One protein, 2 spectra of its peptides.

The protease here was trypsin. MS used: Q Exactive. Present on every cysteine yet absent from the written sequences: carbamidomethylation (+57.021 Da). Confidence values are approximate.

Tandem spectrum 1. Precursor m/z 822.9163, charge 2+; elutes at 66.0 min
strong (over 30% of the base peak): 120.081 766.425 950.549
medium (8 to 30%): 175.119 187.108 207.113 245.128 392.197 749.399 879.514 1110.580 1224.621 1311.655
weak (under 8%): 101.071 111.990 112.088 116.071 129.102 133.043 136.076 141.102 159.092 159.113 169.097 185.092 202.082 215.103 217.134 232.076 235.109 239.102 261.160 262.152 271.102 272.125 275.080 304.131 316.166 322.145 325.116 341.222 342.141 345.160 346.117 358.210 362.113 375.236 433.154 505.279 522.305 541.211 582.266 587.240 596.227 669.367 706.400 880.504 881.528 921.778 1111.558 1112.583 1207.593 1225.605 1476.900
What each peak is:
m/z 175.119: y1
m/z 262.152: y2
m/z 375.236: y3
m/z 522.305: y4
m/z 766.425: y6
m/z 879.514: y7
m/z 950.549: y8
m/z 1110.580: y9
m/z 1224.621: y10
m/z 1311.655: y11
m/z 187.108: b2
m/z 245.128: y2-NH3
m/z 358.210: y3-NH3
m/z 505.279: y4-NH3
m/z 749.399: y6-NH3
m/z 1207.593: y10-NH3
m/z 169.097: b2-H2O
m/z 316.166: b3-H2O
m/z 159.113: a2
m/z 202.082: internal-SN
m/z 207.113: internal-SF-CO
m/z 232.076: internal-CA
m/z 235.109: internal-SF
m/z 261.160: internal-FL
m/z 275.080: internal-NC
m/z 345.160: internal-CAL
m/z 346.117: internal-NCA
m/z 362.113: internal-SNC
m/z 392.197: internal-PFF
m/z 433.154: internal-SNCA
m/z 112.088: R-NH3 immonium
m/z 120.081: F immonium
m/z 133.043: C(cam) immonium
Call: VSFSNCALPFFLSR (confidence 0.99)

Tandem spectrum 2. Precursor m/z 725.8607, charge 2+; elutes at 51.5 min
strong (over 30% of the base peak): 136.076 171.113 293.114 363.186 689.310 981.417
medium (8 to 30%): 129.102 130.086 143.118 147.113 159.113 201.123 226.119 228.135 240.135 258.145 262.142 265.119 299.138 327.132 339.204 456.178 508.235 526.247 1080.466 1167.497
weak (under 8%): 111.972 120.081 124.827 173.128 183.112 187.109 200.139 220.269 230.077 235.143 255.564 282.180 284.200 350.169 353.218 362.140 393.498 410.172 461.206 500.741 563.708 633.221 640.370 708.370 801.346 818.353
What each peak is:
m/z 147.113: y1
m/z 262.142: y2
m/z 363.186: y3
m/z 526.247: y4
m/z 689.310: y5
m/z 818.353: y6
m/z 981.417: y7
m/z 1167.497: y9
m/z 171.113: b2
m/z 284.200: b3
m/z 129.102: y1-H2O
m/z 130.086: y1-NH3
m/z 508.235: y4-H2O
m/z 353.218: b4-H2O
m/z 143.118: a2
m/z 159.113: internal-SV-CO
m/z 173.128: internal-LS-CO
m/z 183.112: internal-LS-H2O
m/z 187.109: internal-SV
m/z 201.123: internal-LS
m/z 240.135: internal-GLS-H2O
m/z 258.145: internal-GLS
m/z 265.119: internal-YT
m/z 293.114: internal-YE
m/z 299.138: internal-YY-CO
m/z 327.132: internal-YY
m/z 350.169: internal-SVY
m/z 456.178: internal-YEY
m/z 136.076: Y immonium
Call: LGLSVYEYYTDK (confidence 0.99)

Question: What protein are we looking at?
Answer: Coenzyme A disulfide reductase (TPE_2679, S6A585, Treponema pedis).

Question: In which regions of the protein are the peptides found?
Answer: VSFSNCALPFFLSR (39-52), LGLSVYEYYTDK (540-551).

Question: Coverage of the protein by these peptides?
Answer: covered=26; length=565 residues; coverage=5%